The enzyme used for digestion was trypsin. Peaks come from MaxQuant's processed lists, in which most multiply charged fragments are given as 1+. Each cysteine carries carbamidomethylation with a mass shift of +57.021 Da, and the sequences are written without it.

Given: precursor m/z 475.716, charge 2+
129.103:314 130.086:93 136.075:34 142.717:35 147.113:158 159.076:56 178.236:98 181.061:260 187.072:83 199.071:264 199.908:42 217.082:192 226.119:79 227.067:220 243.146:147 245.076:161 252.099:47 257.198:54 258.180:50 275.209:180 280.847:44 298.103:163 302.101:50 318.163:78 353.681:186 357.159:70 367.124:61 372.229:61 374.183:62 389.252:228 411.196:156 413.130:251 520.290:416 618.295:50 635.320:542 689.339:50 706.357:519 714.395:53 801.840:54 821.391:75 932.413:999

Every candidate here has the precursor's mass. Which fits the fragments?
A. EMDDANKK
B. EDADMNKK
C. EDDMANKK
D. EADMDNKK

EDADMNKK (B). b and y ion matches: 5 for A, 11 for B, 8 for C and 7 for D.

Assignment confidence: firm, 99%
Fragment assignments:
* 635.32 = y5
* 706.36 = y6
* 520.29 = y4
* 129.10 = y1-H2O
* 413.13 = b4-H2O
* 389.25 = y3
* 227.07 = b2-H2O
* 217.08 = a2
* 353.68 = y6++
* 275.21 = y2
* 298.10 = b3-H2O
* 245.08 = b2
* 147.11 = y1
* 411.20 = y7++
* 243.15 = int. NK
* 130.09 = y1-NH3
* 187.07 = int. DA
* 318.16 = y5++
* 821.39 = y7
* 372.23 = y3-NH3
* 159.08 = int. DA-CO
* 257.20 = y2-H2O
* 618.30 = y5-NH3
* 258.18 = y2-NH3
* 689.34 = y6-NH3
* 302.10 = int. DAD